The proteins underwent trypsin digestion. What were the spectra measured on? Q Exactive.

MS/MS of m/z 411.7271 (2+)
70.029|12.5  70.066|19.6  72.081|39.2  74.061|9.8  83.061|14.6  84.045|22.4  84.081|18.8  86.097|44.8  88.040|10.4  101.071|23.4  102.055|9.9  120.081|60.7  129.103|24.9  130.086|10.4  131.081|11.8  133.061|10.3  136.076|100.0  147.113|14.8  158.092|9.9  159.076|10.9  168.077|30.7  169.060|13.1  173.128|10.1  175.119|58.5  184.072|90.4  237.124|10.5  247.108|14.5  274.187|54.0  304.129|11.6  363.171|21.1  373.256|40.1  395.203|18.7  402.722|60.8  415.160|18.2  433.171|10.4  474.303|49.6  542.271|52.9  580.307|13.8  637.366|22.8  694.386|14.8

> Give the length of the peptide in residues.
Residues: 7.

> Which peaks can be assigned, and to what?
175.119 = y_1 +R | 274.187 = y_2 +V | 373.256 = y_3 +V | 474.303 = y_4 +T | 637.366 = y_5 +Y | 694.386 = y_6 +G | 168.077 = b_2-H2O | 169.060 = b_2-NH3 | 433.171 = b_4-NH3 | 101.071 = a_1 | 158.092 = a_2 | 402.722 = prec-H2O^2+ | 72.081 = immonium V | 74.061 = immonium T | 84.045 = immonium Q-NH3 | 136.076 = immonium Y

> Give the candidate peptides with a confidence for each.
{"QGYTVVR": "99%"}

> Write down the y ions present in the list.
y1, y2, y3, y4, y5 and y6.

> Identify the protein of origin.
Ribosomal protein L15 (RL15, B8BS57, Thalassiosira pseudonana), residues 57 to 63.

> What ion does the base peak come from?
m/z 136.076, ion immonium Y, the immonium ion of tyrosine.